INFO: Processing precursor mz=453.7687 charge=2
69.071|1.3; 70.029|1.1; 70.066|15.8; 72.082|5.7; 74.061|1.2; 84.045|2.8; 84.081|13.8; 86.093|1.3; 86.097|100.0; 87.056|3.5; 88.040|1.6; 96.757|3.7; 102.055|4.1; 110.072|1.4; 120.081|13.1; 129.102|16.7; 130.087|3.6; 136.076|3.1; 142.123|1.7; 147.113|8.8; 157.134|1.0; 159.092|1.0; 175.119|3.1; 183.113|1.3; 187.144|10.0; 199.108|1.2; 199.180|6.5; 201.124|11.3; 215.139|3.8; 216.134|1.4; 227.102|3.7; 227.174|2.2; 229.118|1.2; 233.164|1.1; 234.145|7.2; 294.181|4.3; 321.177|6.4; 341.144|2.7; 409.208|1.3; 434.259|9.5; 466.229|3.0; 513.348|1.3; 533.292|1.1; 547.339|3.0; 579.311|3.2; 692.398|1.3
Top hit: ITIIGDFK
Match confidence: 0.99
Theoretical neutral mass: 905.5222 Da; Bonds covered: 6 of 7; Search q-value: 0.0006; Protein: Mammalian ependymin-related protein 1 (TRIADDRAFT_62544, B3SE41); Location: 82-89
Ion assignments: 147.113 -> y1; 294.181 -> y2; 409.208 -> y3; 466.229 -> y4; 579.311 -> y5; 692.398 -> y6; 215.139 -> b2; 129.102 -> y1-H2O; 130.087 -> y1-NH3; 187.144 -> a2; 199.180 -> internal II-CO; 227.174 -> internal II; 74.061 -> Imm-T; 84.081 -> Imm-K-NH3; 86.097 -> Imm-L/I; 88.040 -> Imm-D; 120.081 -> Imm-F

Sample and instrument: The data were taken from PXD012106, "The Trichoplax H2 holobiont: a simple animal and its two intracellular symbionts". organism=Trichoplax sp. H2. Sample conditions: material: whole animals. Proteins were subjected to digestion with trypsin. These are HCD spectra acquired on Q Exactive.